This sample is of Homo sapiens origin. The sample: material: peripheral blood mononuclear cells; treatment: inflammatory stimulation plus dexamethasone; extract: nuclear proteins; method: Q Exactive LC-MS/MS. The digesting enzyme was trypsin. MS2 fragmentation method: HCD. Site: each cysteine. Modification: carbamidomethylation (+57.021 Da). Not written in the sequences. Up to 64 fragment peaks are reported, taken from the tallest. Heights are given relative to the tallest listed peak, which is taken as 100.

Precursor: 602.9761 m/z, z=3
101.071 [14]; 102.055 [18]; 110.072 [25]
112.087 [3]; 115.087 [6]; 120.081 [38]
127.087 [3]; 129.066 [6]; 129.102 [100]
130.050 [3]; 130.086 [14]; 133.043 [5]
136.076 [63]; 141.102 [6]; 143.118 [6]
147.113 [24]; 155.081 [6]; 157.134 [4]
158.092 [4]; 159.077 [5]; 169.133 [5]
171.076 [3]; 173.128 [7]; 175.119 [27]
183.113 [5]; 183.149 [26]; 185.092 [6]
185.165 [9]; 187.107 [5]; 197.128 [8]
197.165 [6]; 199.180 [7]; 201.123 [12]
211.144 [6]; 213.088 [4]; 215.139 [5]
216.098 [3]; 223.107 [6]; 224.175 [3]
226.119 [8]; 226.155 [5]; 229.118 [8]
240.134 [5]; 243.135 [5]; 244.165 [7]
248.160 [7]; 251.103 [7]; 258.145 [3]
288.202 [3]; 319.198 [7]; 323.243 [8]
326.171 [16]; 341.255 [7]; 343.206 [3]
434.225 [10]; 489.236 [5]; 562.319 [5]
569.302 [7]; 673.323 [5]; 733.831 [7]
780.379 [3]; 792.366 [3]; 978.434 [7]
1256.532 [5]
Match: KLVPLDYGEDDKN(deam)ATK (prob. 0.99)
PTMs: deamidation on N13; Formula: C79H127N19O29; Calculated mass: 1805.9047 Da; Precursor mass error: +1.0 ppm; From protein: RNA-binding protein 25 (RBM25, P49756); Protein positions: 711-726; Measured neutral mass: 1805.906 Da; Stretches of unproven order: K1-V3, P4-L5, D6-Y7, G8-E9
Ion assignments:
imm E	102.06
y1-18	129.10
y1-17	130.09
imm Y	136.08
y1	147.11
b4-17^2+	211.14
b2-18	224.18
y2	248.16
y3	319.20
b3-18	323.24
internal-PLD	326.17
b3	341.26
y4	434.23
internal-PLDY	489.24
y5	562.32
y13^2+	733.83
b14^2+	780.38
y7	792.37
y9	978.43
y11	1256.53